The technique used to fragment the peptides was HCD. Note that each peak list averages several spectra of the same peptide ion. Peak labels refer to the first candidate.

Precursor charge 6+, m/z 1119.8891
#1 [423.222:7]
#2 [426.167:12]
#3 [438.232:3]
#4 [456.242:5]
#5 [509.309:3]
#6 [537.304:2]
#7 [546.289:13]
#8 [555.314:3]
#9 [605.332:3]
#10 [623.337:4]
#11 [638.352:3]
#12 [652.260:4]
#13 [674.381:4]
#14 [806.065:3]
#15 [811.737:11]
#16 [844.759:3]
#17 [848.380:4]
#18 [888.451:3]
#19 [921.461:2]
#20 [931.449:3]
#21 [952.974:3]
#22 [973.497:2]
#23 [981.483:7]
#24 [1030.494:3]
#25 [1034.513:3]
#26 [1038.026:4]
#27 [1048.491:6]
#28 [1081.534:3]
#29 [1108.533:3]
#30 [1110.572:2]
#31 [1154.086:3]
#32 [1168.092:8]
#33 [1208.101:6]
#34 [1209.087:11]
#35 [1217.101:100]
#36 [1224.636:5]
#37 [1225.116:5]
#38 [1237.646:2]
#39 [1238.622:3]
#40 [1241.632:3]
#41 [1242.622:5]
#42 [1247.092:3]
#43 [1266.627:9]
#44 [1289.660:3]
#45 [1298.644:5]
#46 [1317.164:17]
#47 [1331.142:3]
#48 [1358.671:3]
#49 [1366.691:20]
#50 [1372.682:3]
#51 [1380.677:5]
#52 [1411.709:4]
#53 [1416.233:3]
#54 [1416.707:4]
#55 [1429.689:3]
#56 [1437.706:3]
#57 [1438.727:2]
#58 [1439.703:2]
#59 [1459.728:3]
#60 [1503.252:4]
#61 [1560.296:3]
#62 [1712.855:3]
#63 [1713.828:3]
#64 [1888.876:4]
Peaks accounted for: 423.222 internal PEPV; 426.167 b3; 546.289 y5; 623.337 internal PEPVTV; 652.260 b5; 674.381 y6; 811.737 y22 3+; 844.759 y23 3+; 848.380 b7; 952.974 y16 2+; 973.497 y27 3+; 981.483 y17 2+; 1030.494 b9-H2O; 1038.026 y18 2+; 1048.491 b9; 1081.534 y19 2+; 1208.101 y22-H2O 2+; 1217.101 y22 2+; 1247.092 b23 2+; 1266.627 y23 2+; 1298.644 y11; 1317.164 y24 2+; 1331.142 b25 2+; 1366.691 y25 2+; 1380.677 b26 2+; 1411.709 y12; 1416.233 y26 2+; 1459.728 y27 2+; 1503.252 y28 2+
Candidate peptides:
1. DYFPEPVTVSWNSGALTSGVHTFPAVLQ[+0.9840]SSGLYSLSSVVTVPSSSLGTQTYIC[+57.0215]NVNHKPSNTK | leaning
2. DYFPEPVTVSWN[+0.9840]SGALTSGVHTFPAVLQSSGLYSLSSVVTVPSSSLGTQTYIC[+57.0215]NVNHKPSNTK | doubtful
The peaks do not settle the modification site.